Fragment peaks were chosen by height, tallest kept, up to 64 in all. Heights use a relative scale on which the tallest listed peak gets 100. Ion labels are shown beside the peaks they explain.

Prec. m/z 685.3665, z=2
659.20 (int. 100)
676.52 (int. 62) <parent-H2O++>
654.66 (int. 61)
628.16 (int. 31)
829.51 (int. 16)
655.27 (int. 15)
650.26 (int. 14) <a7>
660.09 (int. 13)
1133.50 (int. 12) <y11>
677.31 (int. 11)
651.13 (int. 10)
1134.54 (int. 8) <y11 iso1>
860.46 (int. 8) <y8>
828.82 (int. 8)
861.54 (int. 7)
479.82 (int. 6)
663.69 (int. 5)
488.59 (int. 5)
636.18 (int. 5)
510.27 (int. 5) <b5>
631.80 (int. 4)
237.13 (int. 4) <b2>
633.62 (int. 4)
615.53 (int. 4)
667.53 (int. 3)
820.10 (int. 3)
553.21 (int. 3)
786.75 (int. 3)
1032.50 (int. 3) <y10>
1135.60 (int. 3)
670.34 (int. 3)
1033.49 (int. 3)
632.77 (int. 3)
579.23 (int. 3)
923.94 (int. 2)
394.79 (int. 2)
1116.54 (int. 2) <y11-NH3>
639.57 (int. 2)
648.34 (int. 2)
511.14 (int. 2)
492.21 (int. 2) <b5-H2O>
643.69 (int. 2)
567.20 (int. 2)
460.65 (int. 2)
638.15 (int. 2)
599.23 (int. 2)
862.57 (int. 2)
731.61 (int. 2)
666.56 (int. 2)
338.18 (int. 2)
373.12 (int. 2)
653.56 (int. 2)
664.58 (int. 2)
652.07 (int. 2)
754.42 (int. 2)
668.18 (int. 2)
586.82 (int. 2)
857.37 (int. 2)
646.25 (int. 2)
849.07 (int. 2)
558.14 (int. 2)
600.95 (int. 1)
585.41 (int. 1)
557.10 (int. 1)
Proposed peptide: VHTGDPAIYGAIR
Confidence: 98%
Other contenders: none in contention
Modified residues: none
Elemental formula: C61H96N18O18
Calculated mass: 1368.7150 Da
Error: +2.5 ppm
Share of listed intensity explained: 24%
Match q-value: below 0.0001
Residues the ladder does not order: V1-H2, G4-D5, P6-R13

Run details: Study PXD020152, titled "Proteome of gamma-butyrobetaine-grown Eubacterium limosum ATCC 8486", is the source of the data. Source organism: Eubacterium limosum. The proteins had been digested by trypsin. The peptides were measured on Orbitrap Fusion. Fragments were measured at unit resolution, so match them within 0.5 m/z.